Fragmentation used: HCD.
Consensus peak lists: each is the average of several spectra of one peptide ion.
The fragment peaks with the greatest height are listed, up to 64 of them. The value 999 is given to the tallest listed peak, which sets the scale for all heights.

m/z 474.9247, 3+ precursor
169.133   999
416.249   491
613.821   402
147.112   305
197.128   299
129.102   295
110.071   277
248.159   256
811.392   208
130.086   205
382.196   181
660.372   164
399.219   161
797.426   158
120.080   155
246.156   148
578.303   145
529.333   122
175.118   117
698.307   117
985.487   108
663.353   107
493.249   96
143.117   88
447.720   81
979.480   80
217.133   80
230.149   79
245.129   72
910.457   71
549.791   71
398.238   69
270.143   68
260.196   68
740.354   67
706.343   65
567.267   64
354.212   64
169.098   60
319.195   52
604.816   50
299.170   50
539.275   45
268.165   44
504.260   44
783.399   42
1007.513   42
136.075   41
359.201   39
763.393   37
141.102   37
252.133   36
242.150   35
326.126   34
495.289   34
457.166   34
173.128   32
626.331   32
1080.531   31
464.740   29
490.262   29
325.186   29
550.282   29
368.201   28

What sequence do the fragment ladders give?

Neutral mass 1421.752 Da (precursor m/z 474.9247, 3+).

Starting from water plus a proton (19.018), the y series reads from the C-terminus:
y1 147.112: +128.094 = K
y2 248.159: +101.047 = T
y3 319.195: +71.036 = A
y4 416.249: +97.054 = P
y5 529.333: +113.084 = L/I
y6 660.372: +131.039 = M
y7 797.426: +137.054 = H
y9 985.487: +188.061 = possibly G + M, or S + T
MH+ minus the last y ion: 437.27 = an unassigned stretch

The b series goes from the N-terminus, and its starting value is a proton (1.007):
b2 197.128: +196.121 = possibly P + V
b3 268.165: +71.037 = A
b4 325.186: +57.021 = G
b6 495.289: +170.103 = possibly A + V, or G + L/I
b7 626.331: +131.042 = M
b8 763.393: +137.062 = H
b10 1007.513: +244.120 = possibly F + P, or L/I + M

From b 325.186, y 985.487 and the neutral mass: 113.09 = L/I
From b 495.289, y 985.487 and the neutral mass: 57.01 = G

Combined: [gap 196.121]AGLGMHMLPATK. These steps give only the mass of each gap. Any L could be I.

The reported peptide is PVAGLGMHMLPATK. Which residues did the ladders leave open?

PV accounts for the 196.121 gap (calc. 196.121).
Its calculated mass is 1421.752 Da, and the precursor gives 1421.752.

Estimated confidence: 99%
Peak labels:
169.133 a2+
416.249 y4+
613.821 y12++
147.112 y1+
197.128 b2+
129.102 y1-H2O+
110.071 imm H
248.159 y2+
130.086 y1-NH3+
382.196 b8++
660.372 y6+
399.219 y7++
797.426 y7+
578.303 y11++
529.333 y5+
985.487 y9+
663.353 y13++
493.249 y9++
447.720 b9++
217.133 int(ML-CO)
230.149 y2-H2O+
245.129 int(ML)
910.457 y8-H2O+
549.791 y10++
398.238 y4-H2O+
270.143 int(PAT)
169.098 int(PA)
319.195 y3+
604.816 y12-H2O++
299.170 int(AGLG)
268.165 b3+
504.260 b10++
1007.513 b10+
763.393 b8+
141.102 int(PA-CO)
252.133 int(PAT-H2O)
242.150 int(AGL)
326.126 int(GMH)
495.289 b6+
457.166 int(GMHM)
626.331 b7+
464.740 y8++
325.186 b4+